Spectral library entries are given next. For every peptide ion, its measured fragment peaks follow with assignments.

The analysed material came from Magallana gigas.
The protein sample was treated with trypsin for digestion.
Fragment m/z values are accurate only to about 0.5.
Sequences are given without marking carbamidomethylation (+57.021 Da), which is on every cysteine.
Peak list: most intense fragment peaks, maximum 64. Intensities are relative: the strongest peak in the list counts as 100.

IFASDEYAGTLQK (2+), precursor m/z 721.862
233.2	16	a2
261.2	20	b2
332.3	11	b3
388.3	9	y3
489.3	13	y4
516.3	5	b5-H2O
528.3	4	y5-H2O
534.2	5	b5
546.3	43	y5
547.3	10	y5 13C
582.8	7	y11-H2O++
591.7	9	y11++
617.3	28	y6
618.3	7	y6 13C
637.5	4	?
645.4	5	b6-H2O
655.2	6	?
656.2	5	?
661.3	4	?
663.4	6	b6
664.4	5	?
665.5	21	y12++
667.8	4	?
672.8	5	?
683.4	5	?
686.8	9	?
694.7	6	?
695.6	5	?
697.5	7	?
702.4	5	?
703.6	22	?
704.5	31	?
705.4	6	?
706.5	7	?
708.0	7	?
709.7	5	?
710.7	10	?
712.9	100	p-H2O++
780.4	23	y7
781.5	9	y7 13C
826.3	13	b7
827.3	4	b7 13C
834.6	5	?
879.5	7	b8-H2O
895.3	6	?
897.4	23	b8
898.4	8	b8 13C
909.4	23	y8
910.5	11	y8 13C
926.7	5	?
954.4	9	b9
1024.4	24	y9
1025.5	8	y9 13C
1037.5	6	b10-H2O
1055.5	7	b10
1111.5	32	y10
1112.5	17	y10 13C
1164.5	4	y11-H2O
1165.6	5	y11-NH3
1168.6	7	b11
1182.5	79	y11
1183.5	35	y11 13C
1296.6	8	b12
1297.6	7	b12 13C
Match probability: 99%

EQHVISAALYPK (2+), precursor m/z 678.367
244.2	4	y2
377.3	3	b3-H2O
395.3	3	b3
407.3	3	y3
448.3	2	?
457.4	2	?
476.3	6	b4-H2O
477.3	2	?
480.4	1	?
494.3	4	b4
550.0	18	y10++
562.4	2	?
563.4	2	?
585.5	14	?
586.4	4	?
589.3	5	b5-H2O
590.4	1	?
591.4	2	?
594.2	1	?
598.8	2	?
605.1	3	?
605.9	2	?
607.2	2	?
613.6	1	?
615.6	2	?
616.5	2	?
619.0	2	?
635.3	2	?
643.4	5	?
646.6	2	?
647.4	2	?
651.7	1	?
656.8	2	?
658.2	1	?
659.2	2	?
660.5	13	?
661.4	9	?
662.5	2	?
663.5	2	?
666.2	2	?
667.1	2	?
669.3	100	p-H2O++
670.0	59	?
729.2	1	?
749.5	7	y7
750.4	2	y7 13C
766.8	2	?
793.0	1	?
823.6	2	?
859.3	2	?
862.6	14	y8
863.6	8	y8 13C
896.6	1	?
898.6	1	?
923.8	1	?
931.5	2	b9-H2O
949.6	2	b9
961.6	5	y9
962.6	3	y9 13C
1094.6	3	b10-H2O
1095.7	2	?
1098.7	3	y10
1099.7	2	y10 13C
1112.5	3	b10
Match probability: 99%

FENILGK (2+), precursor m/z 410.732
120.1	6	?
129.1	3	y1-H2O
130.2	2	?
143.1	2	?
147.2	2	y1
157.1	2	?
175.1	4	?
186.1	7	y2-H2O
187.2	15	y2-NH3
203.1	6	?
204.1	15	y2
215.2	13	?
232.2	2	?
244.3	3	?
249.2	32	a2
250.2	4	?
270.2	6	?
277.2	38	b2
278.2	5	?
298.2	9	?
299.8	4	?
317.3	13	y3
328.3	4	?
332.9	8	?
363.3	2	?
385.1	4	?
388.4	2	?
391.2	16	b3
392.4	5	b3 13C
393.4	6	?
398.4	2	?
400.6	4	?
402.1	66	p-H2O++
402.9	4	?
404.3	4	?
430.4	7	y4
431.4	3	?
459.4	2	?
467.1	6	?
470.1	3	?
476.3	5	a4
477.3	3	?
494.3	10	?
504.3	10	b4
505.3	2	b4 13C
506.3	27	?
513.0	4	?
544.4	100	y5
545.4	23	y5 13C
551.3	12	?
552.4	2	?
578.3	2	?
589.4	4	a5
600.3	6	b5-NH3
607.4	56	?
617.4	9	b5
618.4	3	b5 13C
619.4	27	?
651.3	7	?
664.3	3	?
673.4	17	y6
674.4	7	?
684.4	3	?
721.4	2	?
Match probability: 99%

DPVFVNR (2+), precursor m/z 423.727
157.2	3	y1-H2O
173.2	3	?
175.2	2	y1
185.1	8	a2
187.2	2	?
201.2	3	?
202.1	6	?
213.1	7	b2
247.2	2	?
284.3	3	a3
289.3	7	y2
294.3	2	b3-H2O
303.1	3	?
312.3	32	b3
313.3	5	?
314.8	6	?
317.9	15	y5++
361.3	4	?
366.5	10	y6++
367.4	2	?
374.5	2	?
385.2	3	?
386.0	3	?
388.4	33	y3
389.3	6	y3 13C
398.1	6	?
406.4	44	?
412.1	4	?
412.8	8	?
415.2	100	p-H2O++
415.9	21	?
417.7	4	?
418.7	4	?
431.3	2	a4
432.3	11	?
459.3	18	b4
460.3	5	b4 13C
467.4	2	?
469.8	8	?
470.4	7	?
487.3	3	?
503.3	75	?
526.8	17	?
527.7	2	?
533.8	4	?
534.7	4	?
535.3	82	y4
536.3	23	y4 13C
542.7	6	?
543.4	2	?
545.3	12	?
558.4	6	b5
570.4	2	?
585.4	4	?
586.4	5	?
633.4	7	?
634.4	17	y5
635.4	7	y5 13C
646.4	17	?
647.4	13	?
662.4	10	?
663.5	3	?
669.1	2	?
733.4	2	?
Match probability: 99%